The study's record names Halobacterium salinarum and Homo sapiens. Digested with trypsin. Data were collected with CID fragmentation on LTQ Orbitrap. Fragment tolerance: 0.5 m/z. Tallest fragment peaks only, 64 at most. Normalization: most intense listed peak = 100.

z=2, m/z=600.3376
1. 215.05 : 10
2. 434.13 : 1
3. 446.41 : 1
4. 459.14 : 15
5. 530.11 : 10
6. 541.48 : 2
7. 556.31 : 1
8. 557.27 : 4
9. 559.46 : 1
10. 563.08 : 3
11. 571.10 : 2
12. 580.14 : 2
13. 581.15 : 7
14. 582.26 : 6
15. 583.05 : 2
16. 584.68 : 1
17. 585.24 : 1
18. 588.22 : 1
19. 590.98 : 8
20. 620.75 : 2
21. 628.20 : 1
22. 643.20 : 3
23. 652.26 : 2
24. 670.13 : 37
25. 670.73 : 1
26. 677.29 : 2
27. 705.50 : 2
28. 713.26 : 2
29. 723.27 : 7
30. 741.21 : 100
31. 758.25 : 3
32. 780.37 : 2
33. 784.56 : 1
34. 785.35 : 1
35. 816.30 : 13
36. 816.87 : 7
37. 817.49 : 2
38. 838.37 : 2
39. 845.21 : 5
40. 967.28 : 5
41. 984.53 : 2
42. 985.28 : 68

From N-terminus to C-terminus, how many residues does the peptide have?
It contains 12 residues.

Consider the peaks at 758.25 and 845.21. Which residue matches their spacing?
Taking the difference yields 86.96, in agreement with serine (S), residue mass 87.03.

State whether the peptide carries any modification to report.
The answer is no.

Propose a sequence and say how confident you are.
1. ALGISDLAPFPV (0.99)

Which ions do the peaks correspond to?
215.05,y2
459.14,y4
530.11,y5
643.20,y6
758.25,y7
845.21,y8
557.27,b6
670.13,b7
741.21,b8
838.37,b9
985.28,b10
652.26,b7-H2O
723.27,b8-H2O
967.28,b10-H2O

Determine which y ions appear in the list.
y2, y4, y5, y6, y7 and y8.

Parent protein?
2-oxoglutarate synthase subunit KorA (korA, Q9HQJ9, Halobacterium salinarum), residues 547 to 558; number of other genes with the same peptide: 1.